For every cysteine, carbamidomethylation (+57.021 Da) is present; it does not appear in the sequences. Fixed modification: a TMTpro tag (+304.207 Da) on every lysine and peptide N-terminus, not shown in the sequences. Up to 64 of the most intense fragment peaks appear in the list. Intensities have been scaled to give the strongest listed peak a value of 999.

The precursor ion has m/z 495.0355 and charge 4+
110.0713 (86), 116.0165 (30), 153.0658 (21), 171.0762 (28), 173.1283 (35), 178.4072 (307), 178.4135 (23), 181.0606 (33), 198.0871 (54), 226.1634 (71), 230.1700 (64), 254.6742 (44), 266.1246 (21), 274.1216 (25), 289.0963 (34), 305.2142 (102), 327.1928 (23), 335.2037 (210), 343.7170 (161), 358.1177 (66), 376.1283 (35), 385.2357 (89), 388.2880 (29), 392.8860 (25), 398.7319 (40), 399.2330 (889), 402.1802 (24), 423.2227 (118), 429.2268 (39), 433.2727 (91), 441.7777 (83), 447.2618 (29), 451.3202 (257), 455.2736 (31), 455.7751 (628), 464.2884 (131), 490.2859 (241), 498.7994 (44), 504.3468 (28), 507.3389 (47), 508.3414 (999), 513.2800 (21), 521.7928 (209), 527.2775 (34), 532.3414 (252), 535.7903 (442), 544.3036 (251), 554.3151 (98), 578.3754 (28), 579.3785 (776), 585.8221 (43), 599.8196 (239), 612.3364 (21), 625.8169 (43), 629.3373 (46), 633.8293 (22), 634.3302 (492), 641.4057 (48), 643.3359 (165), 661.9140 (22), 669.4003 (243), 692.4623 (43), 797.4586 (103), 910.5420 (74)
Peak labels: y1 = 451.32, y1^2 = 226.16, y2 = 508.34, y2^2 = 254.67, y3 = 579.38, y4 = 692.46, b2 = 433.27, b3 = 532.34, b4 = 669.40, b4^2 = 335.20, b5 = 797.46, b5^2 = 399.23, b6 = 910.54, b6^2 = 455.78, b7^2 = 535.79, b8^2 = 599.82, b9^2 = 643.34, b6-17^2 = 447.26, b7-17^2 = 527.28, b9-18^2 = 634.33, a3 = 504.35, a4 = 641.41, internal HQ = 266.12, internal LC = 274.12, internal CQ = 289.10, internal CQS-18 = 358.12, internal CQS = 376.13, internal QLC = 402.18, imm. H = 110.07, tag ion = 305.21
Top hit: GAVHQLCQSLAGK
ID confidence: 99%
Modified residues: only the fixed ones | Molecular formula: C73[13C]14H147N21[15N]4O24S | Theoretical neutral mass: 1976.1123 Da | Bonds covered: 11 of 12 | Species: Homo sapiens | Stretches of unproven order: G1-A2

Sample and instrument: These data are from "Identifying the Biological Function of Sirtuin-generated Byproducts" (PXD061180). Taxonomy: Homo sapiens. Digestion of the proteins employed trypsin. Fragmentation was carried out by HCD, with Orbitrap Fusion Lumos as the instrument.